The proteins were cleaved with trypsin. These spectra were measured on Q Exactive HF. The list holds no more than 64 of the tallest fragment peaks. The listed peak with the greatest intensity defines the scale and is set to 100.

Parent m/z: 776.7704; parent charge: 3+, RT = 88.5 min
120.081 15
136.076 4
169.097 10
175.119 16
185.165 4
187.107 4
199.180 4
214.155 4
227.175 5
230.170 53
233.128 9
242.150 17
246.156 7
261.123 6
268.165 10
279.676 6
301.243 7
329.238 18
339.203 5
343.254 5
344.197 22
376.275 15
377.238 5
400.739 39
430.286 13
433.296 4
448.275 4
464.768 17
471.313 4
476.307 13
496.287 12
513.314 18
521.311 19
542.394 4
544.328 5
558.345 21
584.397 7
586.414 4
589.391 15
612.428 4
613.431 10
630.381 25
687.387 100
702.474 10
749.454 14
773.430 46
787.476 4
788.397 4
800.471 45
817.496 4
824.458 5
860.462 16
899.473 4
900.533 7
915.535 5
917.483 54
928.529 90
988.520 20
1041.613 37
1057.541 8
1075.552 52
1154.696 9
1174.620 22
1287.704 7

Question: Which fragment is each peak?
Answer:
mz,ion
175.119,y1+ +R
246.156,y2+ +A
513.314,y5+ +PAV
773.430,y7+ +PY
860.462,y8+ +S
917.483,y9+ +G
988.520,y10+ +A
1075.552,y11+ +S
1174.620,y12+ +V
1287.704,y13+ +L
430.286,b2+ +(+229.16)-TV
558.345,b3+ +Q
687.387,b4+ +E
800.471,b5+ +L
928.529,b6+ +Q
1041.613,b7+ +L
1154.696,b8+ +L
496.287,y5-NH3+
899.473,y9-H2O+
1057.541,y11-H2O+
900.533,a6+
169.097,int(PA)
187.107,int(VS)
199.180,int(LL-CO)
214.155,int(LQ-CO)
227.175,int(LL)
233.128,int(PY-CO)
242.150,int(LQ)
261.123,int(PY)
268.165,int(PAV)
339.203,int(PAVA)
136.076,Y immonium
230.170,intact tag

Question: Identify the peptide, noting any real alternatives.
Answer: (+229.16)-TVQELQLLVSAGSPYPAVAR
Confidence: 98%
Competing matches: n/a